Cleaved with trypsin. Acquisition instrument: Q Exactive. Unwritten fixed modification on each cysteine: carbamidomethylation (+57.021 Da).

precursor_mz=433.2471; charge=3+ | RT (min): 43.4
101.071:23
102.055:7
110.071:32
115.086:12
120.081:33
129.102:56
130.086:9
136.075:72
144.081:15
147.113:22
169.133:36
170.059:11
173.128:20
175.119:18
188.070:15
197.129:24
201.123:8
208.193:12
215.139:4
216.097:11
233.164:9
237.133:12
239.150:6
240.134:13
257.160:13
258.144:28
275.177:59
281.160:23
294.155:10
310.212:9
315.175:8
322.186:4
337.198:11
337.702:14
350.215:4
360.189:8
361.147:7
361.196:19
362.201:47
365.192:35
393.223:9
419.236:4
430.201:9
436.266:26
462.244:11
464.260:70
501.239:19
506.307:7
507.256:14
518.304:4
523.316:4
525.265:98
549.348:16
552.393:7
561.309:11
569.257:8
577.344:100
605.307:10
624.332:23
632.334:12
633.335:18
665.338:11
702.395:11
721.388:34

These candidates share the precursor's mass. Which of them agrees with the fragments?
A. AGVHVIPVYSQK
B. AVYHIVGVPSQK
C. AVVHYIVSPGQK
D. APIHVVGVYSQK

A. The b and y ion matches total 10 for A, 2 for B, 1 for C and 7 for D.

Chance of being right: 99%
Fragment matches:
* 147.113 = y1
* 362.201 = y3
* 525.265 = y4
* 624.332 = y5
* 721.388 = y6
* 361.196 = y6²⁺
* 365.192 = b4
* 464.260 = b5
* 577.344 = b6
* 337.702 = b7²⁺
* 129.102 = y1-H2O
* 130.086 = y1-NH3
* 257.160 = y2-H2O
* 258.144 = y2-NH3
* 507.256 = y4-H2O
* 101.071 = a2
* 337.198 = a4
* 436.266 = a5
* 549.348 = a6
* 169.133 = internal PV-CO
* 197.129 = internal PV
* 216.097 = internal SQ
* 237.133 = internal VH
* 294.155 = internal GVH
* 310.212 = internal VIP
* 350.215 = internal HVI
* 360.189 = internal PVY
* 393.223 = internal GVHV
* 110.071 = imm(H)
* 136.075 = imm(Y)